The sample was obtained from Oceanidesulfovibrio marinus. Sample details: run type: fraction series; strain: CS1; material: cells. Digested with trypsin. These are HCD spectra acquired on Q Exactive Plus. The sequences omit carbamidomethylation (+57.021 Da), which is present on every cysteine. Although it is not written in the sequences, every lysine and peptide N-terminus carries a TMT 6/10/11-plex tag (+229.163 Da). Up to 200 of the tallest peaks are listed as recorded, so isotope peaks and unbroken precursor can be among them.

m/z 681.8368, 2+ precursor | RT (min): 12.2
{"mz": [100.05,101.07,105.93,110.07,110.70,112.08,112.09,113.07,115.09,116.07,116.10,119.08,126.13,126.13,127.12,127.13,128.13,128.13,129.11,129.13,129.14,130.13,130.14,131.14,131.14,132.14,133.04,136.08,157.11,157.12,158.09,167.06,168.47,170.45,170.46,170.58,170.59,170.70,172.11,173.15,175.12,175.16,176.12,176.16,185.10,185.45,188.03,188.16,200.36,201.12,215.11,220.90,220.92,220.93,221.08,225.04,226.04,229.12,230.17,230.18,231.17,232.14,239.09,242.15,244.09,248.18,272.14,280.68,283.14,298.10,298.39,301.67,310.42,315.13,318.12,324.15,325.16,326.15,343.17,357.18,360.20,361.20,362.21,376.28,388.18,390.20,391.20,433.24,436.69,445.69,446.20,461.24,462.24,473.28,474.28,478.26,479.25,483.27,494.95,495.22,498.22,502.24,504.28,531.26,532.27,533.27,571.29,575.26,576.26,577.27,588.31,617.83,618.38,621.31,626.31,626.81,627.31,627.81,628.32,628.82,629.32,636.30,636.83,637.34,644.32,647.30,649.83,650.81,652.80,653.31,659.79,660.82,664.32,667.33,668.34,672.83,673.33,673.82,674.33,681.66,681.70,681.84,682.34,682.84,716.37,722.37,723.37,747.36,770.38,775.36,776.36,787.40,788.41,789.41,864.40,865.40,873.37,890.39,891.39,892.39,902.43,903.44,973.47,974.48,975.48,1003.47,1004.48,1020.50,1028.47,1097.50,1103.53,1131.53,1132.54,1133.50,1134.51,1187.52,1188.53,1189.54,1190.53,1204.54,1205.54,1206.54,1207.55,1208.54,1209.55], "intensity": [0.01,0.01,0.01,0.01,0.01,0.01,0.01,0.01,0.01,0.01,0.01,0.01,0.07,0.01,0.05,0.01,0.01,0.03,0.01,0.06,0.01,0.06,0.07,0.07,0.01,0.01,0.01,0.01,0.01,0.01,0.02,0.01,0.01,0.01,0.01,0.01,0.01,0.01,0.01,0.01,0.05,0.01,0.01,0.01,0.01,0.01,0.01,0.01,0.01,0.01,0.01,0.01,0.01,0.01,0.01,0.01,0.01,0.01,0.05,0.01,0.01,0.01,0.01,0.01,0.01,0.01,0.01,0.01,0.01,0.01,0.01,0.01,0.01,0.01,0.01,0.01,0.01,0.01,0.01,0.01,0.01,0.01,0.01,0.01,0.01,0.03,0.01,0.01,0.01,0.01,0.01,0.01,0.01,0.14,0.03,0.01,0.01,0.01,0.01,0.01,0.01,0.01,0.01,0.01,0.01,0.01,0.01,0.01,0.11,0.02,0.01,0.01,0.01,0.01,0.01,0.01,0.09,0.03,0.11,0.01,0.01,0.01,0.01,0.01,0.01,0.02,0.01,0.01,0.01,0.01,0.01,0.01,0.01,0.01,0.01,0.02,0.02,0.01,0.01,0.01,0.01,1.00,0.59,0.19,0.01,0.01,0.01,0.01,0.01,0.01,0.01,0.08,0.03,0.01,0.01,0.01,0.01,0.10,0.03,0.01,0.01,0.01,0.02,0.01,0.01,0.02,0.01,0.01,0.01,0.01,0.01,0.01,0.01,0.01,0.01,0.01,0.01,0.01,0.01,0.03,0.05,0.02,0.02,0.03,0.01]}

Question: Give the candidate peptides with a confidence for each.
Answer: CADAQDLQGR (99%)

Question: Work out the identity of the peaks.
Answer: 681.84: prec(2+) | 682.34: prec(2+)+i | 682.84: prec(2+)+2i | 473.28: y4 | 576.26: b3 | 890.39: b6 | 787.40: y7 | 131.14: reporter | 130.14: reporter | 126.13: reporter | 129.13: reporter | 130.13: reporter | 175.12: y1 | 127.12: reporter | 230.17: cleaved tag | 390.20: b1 | 891.39: b6+i | 788.41: y7+i | 474.28: y4+i | 128.13: reporter | 673.33: prec-NH3(2+) | 973.47: y9 | 577.27: b3+i | 1003.47: b7 | 647.30: b4 | 158.09: y1-NH3 | 672.83: prec-H2O(2+) | 775.36: b5 | 362.21: a1 | 673.82: prec-NH3(2+)+i | 461.24: b2 | 232.14: y2 | 112.09: immonium R-NH3 | 343.17: y3-NH3 | 902.43: y8 | 215.11: y2-NH3 | 588.31: y5 | 101.07: immonium Q | 974.48: y9+i | 127.13: reporter | 892.39: b6+2i | 360.20: y3 | 1131.53: b8 | 433.24: a2 | 789.41: y7+2i | 242.15: LQ internal | 674.33: prec-NH3(2+)+2i | 1004.48: b7+i | 157.11: y1-H2O | 391.20: b1+i | 231.17: cleaved tag+i | 128.13: reporter | 133.04: immonium C(cam) | 716.37: y6 | 201.12: DL-CO internal | 1132.54: b8+i | 244.09: QD internal | 776.36: b5+i | 131.14: reporter | 770.38: y7-NH3 | 176.12: y1+i | 462.24: b2+i | 229.12: DL internal | 357.18: QDL internal | 315.13: DAQ internal | 747.36: a5 | 1103.53: a8 | 132.14: reporter+i | 129.14: reporter | 903.44: y8+i | 873.37: b6-NH3 | 975.48: a7 | 571.29: y5-NH3 | 129.11: immonium R | 126.13: reporter | 361.20: y3+i

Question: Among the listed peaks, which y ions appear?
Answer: y1, y2, y3, y4, y5, y6, y7, y8 and y9.

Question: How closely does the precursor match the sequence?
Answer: Against the calculated m/z of 681.8353, the error is +2.2 ppm.